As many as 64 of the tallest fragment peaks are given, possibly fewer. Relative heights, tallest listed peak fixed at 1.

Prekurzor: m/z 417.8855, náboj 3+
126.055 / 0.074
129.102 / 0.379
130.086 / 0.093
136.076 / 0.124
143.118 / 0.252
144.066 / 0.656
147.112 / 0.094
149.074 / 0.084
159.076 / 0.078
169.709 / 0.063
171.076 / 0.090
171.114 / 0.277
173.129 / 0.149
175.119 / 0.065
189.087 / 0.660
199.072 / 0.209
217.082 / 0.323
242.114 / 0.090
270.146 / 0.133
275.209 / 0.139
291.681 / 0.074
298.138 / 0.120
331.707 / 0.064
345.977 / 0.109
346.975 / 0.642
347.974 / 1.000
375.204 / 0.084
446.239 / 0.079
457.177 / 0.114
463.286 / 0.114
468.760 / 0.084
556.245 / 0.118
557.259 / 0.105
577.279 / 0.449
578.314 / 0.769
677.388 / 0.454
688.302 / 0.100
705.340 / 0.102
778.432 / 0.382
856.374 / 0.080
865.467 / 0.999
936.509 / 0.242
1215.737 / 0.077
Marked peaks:
ion	m/z
y1	147.11
y2	275.21
y4	463.29
y5	578.31
y6	677.39
y7	778.43
y8	865.47
y9	936.51
y9 2+	468.76
b2	217.08
y1-H2O	129.10
y1-NH3	130.09
b2-H2O	199.07
b3-H2O	298.14
b6-H2O	557.26
a2	189.09
internal VA-CO	143.12
internal AS	159.08
internal VA	171.11
Candidates:
1. DTVASTVDSTKK (0.99)
Mods: none
Molecular formula: C51H90N14O22
Monoisotopic mass: 1250.6354 Da
Precursor error: -0.6 ppm
Cleavages seen: 9 of 11
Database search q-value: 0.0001
Precursor neutral mass: 1250.635 Da
Order not shown by the fragments: D1-T2, S9-T10

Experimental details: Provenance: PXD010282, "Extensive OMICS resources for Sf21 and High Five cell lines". Organisms in this study: Spodoptera frugiperda and Trichoplusia ni. Sample conditions: strain: High Five; material: cells; extract: tryptic peptides, high pH reversed-phase prefractionated; method: MaxQuant Andromeda peak list, HCD FTMS. The peptides come from proteins digested with trypsin. Charge deconvolution was applied to those fragments whose charge was readable.